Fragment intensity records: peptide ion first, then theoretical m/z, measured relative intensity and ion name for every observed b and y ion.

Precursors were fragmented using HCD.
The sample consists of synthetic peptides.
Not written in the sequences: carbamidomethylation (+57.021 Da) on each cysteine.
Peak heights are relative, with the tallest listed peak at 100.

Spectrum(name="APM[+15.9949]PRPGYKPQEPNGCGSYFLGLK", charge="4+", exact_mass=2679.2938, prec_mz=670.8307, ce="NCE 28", mz=[147.113,169.097,260.197,285.147,289.189,316.133,317.218,370.721,414.237,430.302,442.747,456.896,489.247,507.763,522.763,527.261,546.268,551.273,569.286,577.371,599.612,618.619,620.319,647.630,653.321,656.821,666.339,684.840,733.366,740.434,789.063,790.388,818.899,827.466,838.075,870.426,884.488,898.914,927.425,970.941,1014.519,1044.518,1052.472,1101.540,1126.007,1211.059,1215.583,1312.635], i=[15,12,5,3,3,5,35,15,8,30,4,4,7,4,27,16,24,7,11,65,11,8,5,8,79,22,42,31,3,63,20,28,34,35,33,16,100,9,14,10,4,14,5,14,3,2,3,4], ann=["y1","b2","y2","b5^2+","y5^2+","b3","y3","y6^2+","y7^2+","y4","y8^2+","b12^3+","b13^3+","b9^2+","y9^2+","b14^3+","b15^3+","y10^2+","b5","y5","b16^3+","b17^3+","b11^2+","b18^3+","y17^3+","y12^2+","b6","b12^2+","b13^2+","y6","y21^3+","b14^2+","b15^2+","y7","y22^3+","y23^3+","y8","b16^2+","b17^2+","b18^2+","b9","y9","b19^2+","y10","b20^2+","b22^2+","y11","y12"])

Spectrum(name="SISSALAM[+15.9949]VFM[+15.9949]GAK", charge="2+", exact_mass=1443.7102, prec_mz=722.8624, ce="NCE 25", mz=[147.113,201.123,218.150,275.171,288.155,375.187,408.193,422.207,443.712,446.225,500.254,535.772,559.309,569.275,579.288,622.804,630.346,668.344,679.346,777.381,815.379,876.450,886.416,999.500,1023.518,1070.537,1157.569,1170.553,1227.575,1244.601,1298.612], i=[21,35,2,22,13,3,1,17,2,19,9,6,11,31,7,30,6,20,1,4,46,5,100,63,3,20,17,4,1,41,7], ann=["y1","b2","y2","y3","b3","b4","y7^2+","y4","y8^2+","b5","y9^2+","y10^2+","b6","y5","y11^2+","y12^2+","b7","y6","y13^2+","b8","y7","b9","y8","y9","b10","y10","y11","b11","b12","y12","b13"])

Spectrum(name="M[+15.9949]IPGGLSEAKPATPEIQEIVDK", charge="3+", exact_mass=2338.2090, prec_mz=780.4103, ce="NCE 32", mz=[147.113,261.127,262.140,361.208,474.292,535.790,585.307,586.314,603.335,670.359,731.393,734.406,769.925,844.477,877.962,934.504,963.015,973.520,991.526,1040.052,1070.573,1171.620,1242.658,1339.710,1467.805,1538.842,1754.917], i=[9,26,15,13,12,14,5,3,10,5,11,3,3,9,7,2,3,3,14,100,35,8,5,79,9,5,2], ann=["y1","b2","y2","y3","y4","y9^2+","b6","y10^2+","y5","y12^2+","y6","y13^2+","y14^2+","y7","y16^2+","y17^2+","y18^2+","y8","y19^2+","y20^2+","y9","y10","y11","y12","y13","y14","y16"])

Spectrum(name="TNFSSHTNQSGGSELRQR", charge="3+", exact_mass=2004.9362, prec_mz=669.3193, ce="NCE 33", mz=[175.119,216.098,286.685,303.178,363.166,423.233,450.198,451.744,459.279,495.260,559.289,572.363,616.311,666.834,674.289,735.364,775.337,778.880,822.396,889.380,895.930,952.952,989.512], i=[6,57,9,2,11,1,2,2,1,6,5,3,21,53,3,43,2,60,100,1,66,5,1], ann=["y1","b2","y4^2+","y2","b3","y7^2+","b4","y8^2+","y3","y9^2+","y10^2+","y4","y11^2+","y12^2+","b6","y13^2+","b7","y14^2+","y15^2+","b8","y16^2+","y17^2+","y9"])

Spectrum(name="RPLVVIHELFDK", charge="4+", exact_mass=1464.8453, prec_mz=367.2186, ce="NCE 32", mz=[127.584,147.113,254.161,262.140,334.187,367.245,394.701,408.266,409.208,451.243,466.314,472.787,500.777,522.292,550.311,651.335,678.466,788.394,901.478,1000.546], i=[1,8,34,9,1,100,36,1,6,9,10,1,5,7,1,11,1,15,3,1], ann=["b2^2+","y1","b2","y2","y8^3+","b3","y6^2+","b7^2+","y3","y7^2+","b4","b8^2+","y8^2+","y4","y9^2+","y5","b6","y6","y7","y8"])

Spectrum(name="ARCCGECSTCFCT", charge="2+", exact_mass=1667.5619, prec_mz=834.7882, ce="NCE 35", mz=[228.146,280.096,367.639,388.176,447.654,491.170,734.271,894.302,981.334,1064.348,1082.381,1242.412,1389.480], i=[19,87,17,20,39,17,100,42,20,30,30,48,16], ann=["b2","y2","b6^2+","b3","b7^2+","b8^2+","b6","b7","b8","y8","b9","b10","b11"])